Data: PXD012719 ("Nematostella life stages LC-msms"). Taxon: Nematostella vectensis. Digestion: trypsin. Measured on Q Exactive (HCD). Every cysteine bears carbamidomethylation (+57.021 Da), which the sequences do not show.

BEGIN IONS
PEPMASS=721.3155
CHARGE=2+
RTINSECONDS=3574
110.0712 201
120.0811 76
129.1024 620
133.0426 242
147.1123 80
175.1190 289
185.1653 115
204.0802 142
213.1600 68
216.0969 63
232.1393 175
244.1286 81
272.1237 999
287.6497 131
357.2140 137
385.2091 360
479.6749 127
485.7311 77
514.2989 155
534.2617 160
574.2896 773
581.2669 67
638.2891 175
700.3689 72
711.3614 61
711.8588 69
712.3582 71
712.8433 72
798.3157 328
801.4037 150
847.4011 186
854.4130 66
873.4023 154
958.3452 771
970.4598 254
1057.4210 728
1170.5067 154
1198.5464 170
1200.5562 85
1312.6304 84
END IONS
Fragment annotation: 175.1190 -> y(1), 232.1393 -> y(2), 581.2669 -> y(5), 638.2891 -> y(6), 798.3157 -> y(7), 958.3452 -> y(8), 479.6749 -> y(8)++, 1057.4210 -> y(9), 1170.5067 -> y(10), 272.1237 -> b(3), 385.2091 -> b(4), 244.1286 -> a(3), 357.2140 -> a(4), 185.1653 -> internal VI-CO, 213.1600 -> internal VI, 133.0426 -> imm. C(cam)
Top hit: GDVIVCCGGYEGR
Match confidence: 99%
Modified residues: only the fixed ones
Monoisotopic mass: 1440.6126 Da
Error: +2.7 ppm
Bonds covered: 8 of 12
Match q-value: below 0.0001
Protein: Uncharacterized protein (NEMVEDRAFT_v1g231809, A7RHG1)
Location: 11-23
Precursor neutral mass: 1440.616 Da